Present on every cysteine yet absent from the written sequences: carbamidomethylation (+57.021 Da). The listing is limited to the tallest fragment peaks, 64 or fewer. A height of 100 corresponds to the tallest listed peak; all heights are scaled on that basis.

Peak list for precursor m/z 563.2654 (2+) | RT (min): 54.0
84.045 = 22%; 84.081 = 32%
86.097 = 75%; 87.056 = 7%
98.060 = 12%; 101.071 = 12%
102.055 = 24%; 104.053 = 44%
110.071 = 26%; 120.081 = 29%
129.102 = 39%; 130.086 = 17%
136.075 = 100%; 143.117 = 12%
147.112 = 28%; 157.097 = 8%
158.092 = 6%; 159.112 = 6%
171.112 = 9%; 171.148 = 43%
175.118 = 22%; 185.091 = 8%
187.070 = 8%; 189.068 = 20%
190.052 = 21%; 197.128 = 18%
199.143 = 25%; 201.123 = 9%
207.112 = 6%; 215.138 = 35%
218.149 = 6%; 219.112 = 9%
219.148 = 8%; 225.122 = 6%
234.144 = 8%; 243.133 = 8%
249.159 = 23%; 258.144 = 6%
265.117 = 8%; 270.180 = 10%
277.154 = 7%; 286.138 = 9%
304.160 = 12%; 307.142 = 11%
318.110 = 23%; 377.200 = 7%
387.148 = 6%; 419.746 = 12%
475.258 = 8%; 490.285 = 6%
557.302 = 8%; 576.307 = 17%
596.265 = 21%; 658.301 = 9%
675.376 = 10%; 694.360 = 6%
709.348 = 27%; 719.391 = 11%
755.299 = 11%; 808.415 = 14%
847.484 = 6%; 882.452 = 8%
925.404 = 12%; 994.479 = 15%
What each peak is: 84.045 = imm E-H2O; 86.097 = imm L/I; 102.055 = imm E; 104.053 = imm M; 136.075 = imm Y; 158.092 = y1-NH3+; 175.118 = y1+; 189.068 = b2+; 286.138 = int GEV; 304.160 = y2+; 318.110 = b3+; 596.265 = y4+; 709.348 = y5+; 808.415 = y6+; 994.479 = y8+
Interpretation: MGEVLYEER
P(correct): 99%
Alternatives: nothing close
Formula: C48H76N12O17S
Calculated monoisotopic mass: 1124.5172 Da
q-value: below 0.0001
Source protein: Heme-binding protein soul4 (soul4, A0A671TFH8)
Protein's organism: Sparus aurata
Observed mass: 1124.516 Da

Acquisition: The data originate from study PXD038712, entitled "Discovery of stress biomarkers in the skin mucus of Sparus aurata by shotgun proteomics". Species sampled: Sparus aurata. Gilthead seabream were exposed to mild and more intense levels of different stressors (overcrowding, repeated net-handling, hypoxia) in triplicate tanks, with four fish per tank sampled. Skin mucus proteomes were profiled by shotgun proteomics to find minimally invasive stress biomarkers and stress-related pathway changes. Sample conditions: material: skin mucus; treatment: hypoxia. enzyme=trypsin. MS used: Q Exactive.